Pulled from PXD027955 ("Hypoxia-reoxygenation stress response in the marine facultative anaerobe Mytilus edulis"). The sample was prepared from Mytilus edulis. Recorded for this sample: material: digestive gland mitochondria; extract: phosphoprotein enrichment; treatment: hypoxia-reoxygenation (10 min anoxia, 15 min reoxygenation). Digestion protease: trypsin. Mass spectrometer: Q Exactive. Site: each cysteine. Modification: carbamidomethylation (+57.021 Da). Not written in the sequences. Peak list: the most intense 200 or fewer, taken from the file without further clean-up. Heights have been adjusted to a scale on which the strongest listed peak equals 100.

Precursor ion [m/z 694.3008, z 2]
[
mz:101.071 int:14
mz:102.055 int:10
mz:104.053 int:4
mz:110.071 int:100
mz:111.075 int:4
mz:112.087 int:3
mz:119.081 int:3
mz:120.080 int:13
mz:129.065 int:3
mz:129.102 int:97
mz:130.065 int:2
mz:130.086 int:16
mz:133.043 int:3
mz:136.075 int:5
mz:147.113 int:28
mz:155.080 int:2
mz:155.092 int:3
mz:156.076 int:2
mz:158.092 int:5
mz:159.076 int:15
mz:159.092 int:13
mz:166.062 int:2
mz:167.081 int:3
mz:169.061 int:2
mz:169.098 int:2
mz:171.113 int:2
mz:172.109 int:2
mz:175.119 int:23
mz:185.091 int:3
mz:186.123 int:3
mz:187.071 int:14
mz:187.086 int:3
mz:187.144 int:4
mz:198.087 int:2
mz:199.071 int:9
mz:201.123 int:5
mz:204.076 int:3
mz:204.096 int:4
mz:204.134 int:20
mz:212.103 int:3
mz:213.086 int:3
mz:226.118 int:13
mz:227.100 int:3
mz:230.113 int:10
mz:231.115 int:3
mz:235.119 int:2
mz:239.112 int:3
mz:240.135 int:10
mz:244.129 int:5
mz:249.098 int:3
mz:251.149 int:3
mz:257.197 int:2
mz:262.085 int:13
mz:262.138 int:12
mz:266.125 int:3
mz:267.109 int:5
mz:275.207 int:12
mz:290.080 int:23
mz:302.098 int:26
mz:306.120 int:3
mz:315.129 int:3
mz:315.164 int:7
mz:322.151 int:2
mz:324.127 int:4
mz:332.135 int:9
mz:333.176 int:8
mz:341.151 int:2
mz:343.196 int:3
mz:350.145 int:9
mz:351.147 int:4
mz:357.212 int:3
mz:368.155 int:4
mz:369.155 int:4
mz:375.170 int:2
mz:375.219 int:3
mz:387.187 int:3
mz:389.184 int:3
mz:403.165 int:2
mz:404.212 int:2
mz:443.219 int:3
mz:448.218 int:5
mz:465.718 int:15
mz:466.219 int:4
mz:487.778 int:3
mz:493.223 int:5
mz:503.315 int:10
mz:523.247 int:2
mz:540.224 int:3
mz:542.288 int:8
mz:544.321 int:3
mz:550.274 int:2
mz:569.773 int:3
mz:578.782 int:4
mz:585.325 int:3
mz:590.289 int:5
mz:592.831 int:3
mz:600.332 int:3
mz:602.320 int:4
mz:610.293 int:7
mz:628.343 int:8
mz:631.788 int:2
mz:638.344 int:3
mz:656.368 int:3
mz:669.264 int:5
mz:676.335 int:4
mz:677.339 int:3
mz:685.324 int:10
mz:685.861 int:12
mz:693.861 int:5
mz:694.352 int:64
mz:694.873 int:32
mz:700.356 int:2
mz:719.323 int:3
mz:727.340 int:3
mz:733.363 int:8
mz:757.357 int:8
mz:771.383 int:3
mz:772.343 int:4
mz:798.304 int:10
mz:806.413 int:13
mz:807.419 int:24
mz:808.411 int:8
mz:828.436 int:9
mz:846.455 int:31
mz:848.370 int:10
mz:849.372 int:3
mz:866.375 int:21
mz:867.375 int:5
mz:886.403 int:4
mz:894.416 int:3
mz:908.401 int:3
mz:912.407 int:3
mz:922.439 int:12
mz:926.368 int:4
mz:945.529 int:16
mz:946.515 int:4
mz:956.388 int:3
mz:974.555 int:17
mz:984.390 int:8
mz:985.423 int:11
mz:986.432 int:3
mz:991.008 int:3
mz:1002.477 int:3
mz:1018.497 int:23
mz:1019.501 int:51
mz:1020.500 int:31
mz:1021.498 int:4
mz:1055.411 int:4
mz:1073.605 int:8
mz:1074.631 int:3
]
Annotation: y1 +K = 147.113, y2 +G = 204.134, y3 +E = 333.176, y4 +A = 404.212, y5 +W = 590.289, y6 +E = 719.323, y7 +E = 848.370, y8 +H = 985.423, y8(2+) = 493.223, b2 +CE = 290.080, b3 +I = 403.165, b4 +H = 540.224, b5 +E = 669.264, b6 +E = 798.304, b7 +W = 984.390, b8 +A = 1055.411, y1-18 = 129.102, y1-17 = 130.086, y2-18 = 186.123, y3-18 = 315.164, y4-17 = 387.187, a1 = 133.043, a2 = 262.085, a3 = 375.170, a7 = 956.388, imm. E = 102.055, imm. H = 110.071, imm. W = 159.092, imm. H 13C = 111.075, y7 13C = 849.372, y8 13C = 986.432
Putative peptide: CEIHEEWAEGK (0.99)
Mods: only the fixed ones
Bonds covered: 9 of 10
Protein match: F-actin cross-linking protein (MEDL_7186, A0A8S3Q5J1)
Protein's organism: Mytilus edulis
Residues whose order the peaks leave open: C1-E2